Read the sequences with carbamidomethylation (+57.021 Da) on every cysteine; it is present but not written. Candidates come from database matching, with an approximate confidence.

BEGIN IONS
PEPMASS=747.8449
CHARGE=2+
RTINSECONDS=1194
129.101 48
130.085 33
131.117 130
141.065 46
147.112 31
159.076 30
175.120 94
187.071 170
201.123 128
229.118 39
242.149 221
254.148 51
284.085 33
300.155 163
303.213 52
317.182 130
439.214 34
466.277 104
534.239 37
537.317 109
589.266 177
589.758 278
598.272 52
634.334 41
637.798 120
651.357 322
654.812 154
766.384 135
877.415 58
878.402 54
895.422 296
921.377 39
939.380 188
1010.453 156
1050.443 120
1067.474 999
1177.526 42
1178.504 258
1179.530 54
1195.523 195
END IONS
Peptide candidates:
1) ADLQGDEDNAYRK, 99%
Modifications: none
Calculated mass: 1493.6746 Da
Matched intensity: 84%
Cleavages seen: 11 of 12
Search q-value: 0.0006
Organism: Arabidopsis thaliana
Observed mass: 1493.675 Da
Cleavage: one end was not made by the enzyme
Identified fragments:
y9: 1067.474
y5: 651.357
y7: 895.422
y10-NH3++: 589.758
y10-NH3: 1178.504
int LQ: 242.149
y10: 1195.523
y10-H2O++: 589.266
b2: 187.071
b3: 300.155
y8: 1010.453
y11++: 654.812
y6: 766.384
int DL-CO: 201.123
y9-NH3: 1050.443
y4: 537.317
y3: 466.277
y7-H2O: 877.415
y7-NH3: 878.402
y2: 303.213
y10++: 598.272
y1-H2O: 129.101
y10-H2O: 1177.526
y5-NH3: 634.334
int DL: 229.118
y9++: 534.239
y7-H2O++: 439.214
y1-NH3: 130.085
y1: 147.112
a2: 159.076

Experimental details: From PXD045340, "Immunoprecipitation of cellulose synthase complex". Sample source (organism): Arabidopsis thaliana. Sample details: material: seedlings; genotype: expressing LTi6b-GFP; treatment: control bait LTi6b-GFP; time: 10 days old; extract: GFP-Trap immunoprecipitation, on-bead trypsin digest. Enzyme used for proteolysis: trypsin. Acquired on Q Exactive with HCD.